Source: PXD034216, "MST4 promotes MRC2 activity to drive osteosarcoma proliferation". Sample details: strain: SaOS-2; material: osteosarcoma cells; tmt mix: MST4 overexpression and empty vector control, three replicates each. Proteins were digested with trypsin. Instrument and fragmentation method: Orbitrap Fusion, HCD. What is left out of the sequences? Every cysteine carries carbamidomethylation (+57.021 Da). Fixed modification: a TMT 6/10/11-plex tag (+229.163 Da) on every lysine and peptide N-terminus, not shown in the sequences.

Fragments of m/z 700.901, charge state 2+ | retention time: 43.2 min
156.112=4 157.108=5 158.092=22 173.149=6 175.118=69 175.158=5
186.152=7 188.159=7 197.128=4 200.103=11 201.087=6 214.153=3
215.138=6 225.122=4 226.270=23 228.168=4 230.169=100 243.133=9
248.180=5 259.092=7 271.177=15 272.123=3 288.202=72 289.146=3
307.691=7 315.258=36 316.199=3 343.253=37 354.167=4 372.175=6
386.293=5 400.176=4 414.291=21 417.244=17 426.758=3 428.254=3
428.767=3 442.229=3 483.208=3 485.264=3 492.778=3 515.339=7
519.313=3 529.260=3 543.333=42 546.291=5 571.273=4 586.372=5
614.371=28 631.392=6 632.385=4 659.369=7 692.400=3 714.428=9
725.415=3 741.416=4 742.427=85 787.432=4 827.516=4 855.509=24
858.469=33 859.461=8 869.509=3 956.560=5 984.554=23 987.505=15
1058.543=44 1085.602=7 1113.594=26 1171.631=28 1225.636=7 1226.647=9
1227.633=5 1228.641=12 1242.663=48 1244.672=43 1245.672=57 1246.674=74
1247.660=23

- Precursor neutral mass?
  Mass (neutral) 1399.787 Da, computed as (m/z − 1.00728) × 2.

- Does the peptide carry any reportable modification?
  None to report.

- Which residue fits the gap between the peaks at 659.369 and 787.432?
  A residue mass of 128.059, that of glutamine (Q), matches the observed gap of 128.063.

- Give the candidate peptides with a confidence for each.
  1. LAEAQIEELR - 99%

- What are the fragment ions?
  y1-H2O+ = 157.108 | y1-NH3+ = 158.092 | y1+ = 175.118 | internal-AQ = 200.103 | internal-AE = 201.087 | internal-IE-CO = 215.138 | internal-IE-H2O = 225.122 | cleaved tag = 230.169 | internal-IE = 243.133 | internal-EE = 259.092 | y2-NH3+ = 271.177 | internal-AEA = 272.123 | y2+ = 288.202 | a1+ = 315.258 | b1+ = 343.253 | internal-IEE-H2O = 354.167 | internal-IEE = 372.175 | a2+ = 386.293 | b2+ = 414.291 | y3+ = 417.244 | internal-EAQI = 442.229 | a3+ = 515.339 | y4-NH3+ = 529.260 | b3+ = 543.333 | y4+ = 546.291 | a4+ = 586.372 | b4+ = 614.371 | y5+ = 659.369 | a5+ = 714.428 | b5+ = 742.427 | y6+ = 787.432 | a6+ = 827.516 | b6+ = 855.509 | y7+ = 858.469 | a7+ = 956.560 | b7+ = 984.554 | y8+ = 987.505 | y9+ = 1058.543 | a8+ = 1085.602 | b8+ = 1113.594

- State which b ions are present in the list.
  b1, b2, b3, b4, b5, b6, b7 and b8.

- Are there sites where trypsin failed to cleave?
  No missed cleavages.